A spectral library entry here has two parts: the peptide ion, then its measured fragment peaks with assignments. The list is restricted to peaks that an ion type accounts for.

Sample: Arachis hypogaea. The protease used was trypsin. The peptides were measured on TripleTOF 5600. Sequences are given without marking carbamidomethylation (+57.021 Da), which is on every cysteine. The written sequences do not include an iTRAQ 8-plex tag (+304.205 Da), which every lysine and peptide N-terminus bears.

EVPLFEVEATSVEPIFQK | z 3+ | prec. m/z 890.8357
(201.1237; 6) "int EV-CO"; (229.1184; 19) "int EV"; (434.2529; 40) "b1"
(451.3184; 33) "y1"; (487.2538; 7) "int PLFE"; (505.3216; 11) "a2"
(533.3181; 100) "b2"; (562.3563; 9) "y2-NH3"; (586.3200; 6) "int PLFEV"
(630.3733; 10) "b3"; (726.4332; 12) "y3"; (743.4581; 73) "b4"
(936.5814; 8) "y5"; (991.5714; 10) "a6"; (1019.5693; 65) "b6"
(1047.6260; 7) "y6-H2O"; (1065.6195; 12) "y6"; (1118.6448; 12) "b7"
(1164.6842; 9) "y7"; (1247.6757; 9) "b8"
How sure: 0.99